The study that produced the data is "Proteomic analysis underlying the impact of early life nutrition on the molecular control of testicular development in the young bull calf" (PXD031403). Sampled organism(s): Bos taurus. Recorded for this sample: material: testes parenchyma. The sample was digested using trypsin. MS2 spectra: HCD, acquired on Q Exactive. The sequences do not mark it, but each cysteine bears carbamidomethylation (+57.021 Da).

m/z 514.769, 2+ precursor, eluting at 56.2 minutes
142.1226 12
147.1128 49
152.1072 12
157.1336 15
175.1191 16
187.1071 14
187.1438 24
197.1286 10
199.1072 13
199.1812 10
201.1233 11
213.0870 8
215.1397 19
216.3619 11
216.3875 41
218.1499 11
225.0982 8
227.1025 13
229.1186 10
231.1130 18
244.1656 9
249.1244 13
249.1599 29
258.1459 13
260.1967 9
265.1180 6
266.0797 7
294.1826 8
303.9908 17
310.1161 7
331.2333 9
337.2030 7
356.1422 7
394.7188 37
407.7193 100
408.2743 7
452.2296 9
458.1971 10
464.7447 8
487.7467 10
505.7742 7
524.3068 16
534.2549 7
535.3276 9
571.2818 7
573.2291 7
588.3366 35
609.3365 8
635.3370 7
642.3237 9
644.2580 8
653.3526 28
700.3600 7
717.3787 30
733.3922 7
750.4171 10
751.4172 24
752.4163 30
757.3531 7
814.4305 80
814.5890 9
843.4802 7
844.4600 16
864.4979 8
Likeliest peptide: EFVETYIK
Match probability: 0.90
Elemental formula: C49H73N9O15
Calculated mass: 1027.5226 Da
Cleavages seen: 5 of 7
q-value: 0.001
Identified fragments:
142.1226 12 [n/a]
147.1128 49 [y1]
152.1072 12 [n/a]
157.1336 15 [n/a]
175.1191 16 [n/a]
187.1071 14 [n/a]
187.1438 24 [n/a]
197.1286 10 [n/a]
199.1072 13 [n/a]
199.1812 10 [n/a]
201.1233 11 [n/a]
213.0870 8 [n/a]
215.1397 19 [n/a]
216.3619 11 [n/a]
216.3875 41 [n/a]
218.1499 11 [n/a]
225.0982 8 [n/a]
227.1025 13 [n/a]
229.1186 10 [n/a]
231.1130 18 [n/a]
244.1656 9 [n/a]
249.1244 13 [a2]
249.1599 29 [n/a]
258.1459 13 [n/a]
260.1967 9 [y2]
265.1180 6 [n/a]
266.0797 7 [n/a]
294.1826 8 [n/a]
303.9908 17 [n/a]
310.1161 7 [n/a]
331.2333 9 [n/a]
337.2030 7 [n/a]
356.1422 7 [n/a]
394.7188 37 [n/a]
407.7193 100 [n/a]
408.2743 7 [n/a]
452.2296 9 [n/a]
458.1971 10 [n/a]
464.7447 8 [n/a]
487.7467 10 [n/a]
505.7742 7 [n/a]
524.3068 16 [y4]
534.2549 7 [n/a]
535.3276 9 [n/a]
571.2818 7 [n/a]
573.2291 7 [n/a]
588.3366 35 [n/a]
609.3365 8 [n/a]
635.3370 7 [y5-H2O]
642.3237 9 [n/a]
644.2580 8 [n/a]
653.3526 28 [y5]
700.3600 7 [n/a]
717.3787 30 [n/a]
733.3922 7 [n/a]
750.4171 10 [n/a]
751.4172 24 [n/a]
752.4163 30 [y6]
757.3531 7 [n/a]
814.4305 80 [n/a]
814.5890 9 [n/a]
843.4802 7 [n/a]
844.4600 16 [n/a]
864.4979 8 [n/a]